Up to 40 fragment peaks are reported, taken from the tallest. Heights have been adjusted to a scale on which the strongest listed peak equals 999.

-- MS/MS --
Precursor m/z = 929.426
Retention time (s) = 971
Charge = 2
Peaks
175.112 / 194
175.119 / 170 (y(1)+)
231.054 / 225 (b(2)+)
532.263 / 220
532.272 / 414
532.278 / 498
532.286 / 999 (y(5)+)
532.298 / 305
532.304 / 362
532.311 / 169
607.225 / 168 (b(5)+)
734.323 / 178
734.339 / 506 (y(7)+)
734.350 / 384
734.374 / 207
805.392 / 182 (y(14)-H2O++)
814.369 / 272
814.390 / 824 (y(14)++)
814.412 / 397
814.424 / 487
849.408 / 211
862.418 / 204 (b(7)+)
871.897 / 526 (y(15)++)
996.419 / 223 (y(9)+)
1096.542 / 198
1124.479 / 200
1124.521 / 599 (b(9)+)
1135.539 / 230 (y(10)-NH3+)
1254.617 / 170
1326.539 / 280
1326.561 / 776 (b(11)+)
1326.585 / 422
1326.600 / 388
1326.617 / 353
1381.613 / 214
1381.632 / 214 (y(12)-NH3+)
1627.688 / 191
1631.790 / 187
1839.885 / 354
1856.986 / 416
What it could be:
#1 DDTQFVRFDSDAASQR (prob. 0.90)
Modifications: none
Molecular formula: C77H116N24O30
Bond coverage: 7 of 15
Protein match: HLA class I histocompatibility antigen, A alpha chain (HLA-A, P04439)
Neutral mass: 1856.837 Da
Residues the ladder does not order: T3-F5, V6-R7, F8-D9, S10-D11, A12-Q15

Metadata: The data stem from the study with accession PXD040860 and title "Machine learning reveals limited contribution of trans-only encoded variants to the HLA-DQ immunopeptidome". Organism(s): Homo sapiens. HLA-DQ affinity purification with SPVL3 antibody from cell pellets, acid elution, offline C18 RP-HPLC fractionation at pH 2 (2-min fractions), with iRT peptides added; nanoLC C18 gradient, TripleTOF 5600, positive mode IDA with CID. The sample: run type: fraction series; strain: IHW09031; material: HLA-homozygous B lymphoblastoid cells; medium: RPMI with 15% fetal bovine serum and sodium pyruvate; extract: HLA-DQ-bound peptides (SPVL3 antibody affinity eluate); fraction: RP-HPLC fraction 20. Digestion: none; peptides measured without protease treatment. What were the spectra measured on? TripleTOF 5600.